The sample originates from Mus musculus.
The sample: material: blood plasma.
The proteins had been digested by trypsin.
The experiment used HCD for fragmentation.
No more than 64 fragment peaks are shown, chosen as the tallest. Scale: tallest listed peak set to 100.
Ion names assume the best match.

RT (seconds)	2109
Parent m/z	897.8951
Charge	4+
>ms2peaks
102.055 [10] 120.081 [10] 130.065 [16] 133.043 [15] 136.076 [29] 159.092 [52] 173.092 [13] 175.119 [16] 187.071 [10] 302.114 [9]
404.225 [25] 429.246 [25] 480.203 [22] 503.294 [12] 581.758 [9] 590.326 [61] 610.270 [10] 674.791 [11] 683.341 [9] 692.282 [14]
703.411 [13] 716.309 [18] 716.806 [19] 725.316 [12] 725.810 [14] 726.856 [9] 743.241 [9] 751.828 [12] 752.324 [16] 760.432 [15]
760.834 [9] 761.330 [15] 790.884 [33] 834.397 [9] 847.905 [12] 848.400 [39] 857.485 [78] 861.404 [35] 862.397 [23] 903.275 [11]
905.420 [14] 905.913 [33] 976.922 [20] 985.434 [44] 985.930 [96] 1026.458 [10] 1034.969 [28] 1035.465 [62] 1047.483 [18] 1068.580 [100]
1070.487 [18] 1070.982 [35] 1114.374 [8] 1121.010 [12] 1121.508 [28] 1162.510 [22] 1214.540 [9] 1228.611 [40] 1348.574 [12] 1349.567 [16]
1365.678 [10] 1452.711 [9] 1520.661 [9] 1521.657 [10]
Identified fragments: 175.119 is y(1), 404.225 is y(4), 503.294 is y(5), 590.326 is y(6), 703.411 is y(7), 760.432 is y(8), 857.485 is y(9), 429.246 is y(9)(2+), 1068.580 is y(11), 1228.611 is y(12), 1365.678 is y(13), 683.341 is y(13)(2+), 1452.711 is y(14), 726.856 is y(14)(2+), 790.884 is y(16)(2+), 847.905 is y(17)(2+), 905.420 is y(18)(2+), 985.434 is y(19)(2+), 1034.969 is y(20)(2+), 1070.487 is y(21)(2+), 1121.010 is y(22)(2+), 480.203 is b(3), 861.404 is b(7), 1047.483 is b(8), 1162.510 is b(9), 581.758 is b(9)(2+), 610.270 is b(10)(2+), 1348.574 is b(11), 674.791 is b(11)(2+), 725.316 is b(12)(2+), 1520.661 is b(13), 760.834 is b(13)(2+), 976.922 is y(19)-17(2+), 1026.458 is y(20)-17(2+), 716.309 is b(12)-18(2+), 716.806 is b(12)-17(2+), 751.828 is b(13)-18(2+), 752.324 is b(13)-17(2+), 173.092 is int TA, 187.071 is int GE, 302.114 is int WD, 102.055 is immonium E, 133.043 is immonium C(cam), 136.076 is immonium Y, 159.092 is immonium W, 761.330 is b(13)(2+) M+1, 985.930 is y(19)(2+) M+1, 1035.465 is y(20)(2+) M+1, 1070.982 is y(21)(2+) M+1, 1121.508 is y(22)(2+) M+1, 1349.567 is b(11) M+1, 1521.657 is b(13) M+1
Best candidate: YC[+57.0215]RPNGLWDGETAVC[+57.0215]DNGASHC[+57.0215]PNPGISVGTAR
Match confidence: 0.90
PTMs: carbamidomethylation on C2, carbamidomethylation on C15 and carbamidomethylation on C22
Formula: C148H226N48O51S3
Mass error: -6.0 ppm
Intensity explained: 86%
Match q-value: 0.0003
Source protein: Complement C2 (C2, P21180)
Residues: 135-167
Species: Mus musculus
Order not fixed by the main ion series: Y1-R3, P4-L7, G18-A19, P23-N24, G30-A32